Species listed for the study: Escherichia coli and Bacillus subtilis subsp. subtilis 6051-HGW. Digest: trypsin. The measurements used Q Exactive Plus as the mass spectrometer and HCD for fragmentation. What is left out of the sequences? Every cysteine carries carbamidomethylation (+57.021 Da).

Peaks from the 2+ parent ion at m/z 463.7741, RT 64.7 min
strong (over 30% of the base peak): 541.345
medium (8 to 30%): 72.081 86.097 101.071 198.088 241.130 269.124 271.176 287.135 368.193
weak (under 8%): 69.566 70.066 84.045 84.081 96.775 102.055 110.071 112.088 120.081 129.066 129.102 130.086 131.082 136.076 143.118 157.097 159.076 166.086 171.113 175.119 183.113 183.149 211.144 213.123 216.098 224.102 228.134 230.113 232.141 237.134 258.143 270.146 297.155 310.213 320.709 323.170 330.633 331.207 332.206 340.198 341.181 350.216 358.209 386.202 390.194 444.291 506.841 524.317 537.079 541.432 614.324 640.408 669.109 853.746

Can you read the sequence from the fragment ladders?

Precursor (2+) at m/z 463.7741: neutral mass 925.534 Da.

y ladder (C-terminus first), start = water + proton (19.018):
y1 175.119: +156.101 = R
y2 232.141: +57.022 = G
y3 331.207: +99.066 = V
y4 444.291: +113.084 = L/I
y5 541.345: +97.054 = P
y6 640.408: +99.063 = V
Intact peptide (MH+) less the final y ion: 286.13 = a gap of unknown composition

The b ladder begins at 1.007 (a proton) and is read from the N-terminus:
b? 129.066: +128.059 = possibly Q, or A + G (order not shown)
b? 216.098: +87.032 = S
b? 287.135: +71.037 = A
b? 386.202: +99.067 = V

Result: (128.059 Da)SAVPLVGR, incomplete where a mass is shown. Read L as L or I.

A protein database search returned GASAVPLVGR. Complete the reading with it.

128.059: GA, 128.059 by calculation
Whole peptide: calculated 925.535 Da, measured 925.534.

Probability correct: 99%
Assignments: immonium P 70.066; immonium V 72.081; immonium L/I 86.097; a2 101.071; immonium R-NH3 112.088; b2 129.066; int VG-CO 129.102; int AS-CO 131.082; int AV-CO 143.118; int VG 157.097; int AS 159.076; int AV 171.113; y1 175.119; int PL-CO 183.149; b3-H2O 198.088; int PL 211.144; b3 216.098; int ASA 230.113; y2 232.141; int SAV 258.143; b4-H2O 269.124; y5^2 271.176; b4 287.135; int VPL 310.213; y6^2 320.709; y3 331.207; a5 358.209; b5-H2O 368.193; b5 386.202; y4 444.291; y5-NH3 524.317; y5 541.345; y6 640.408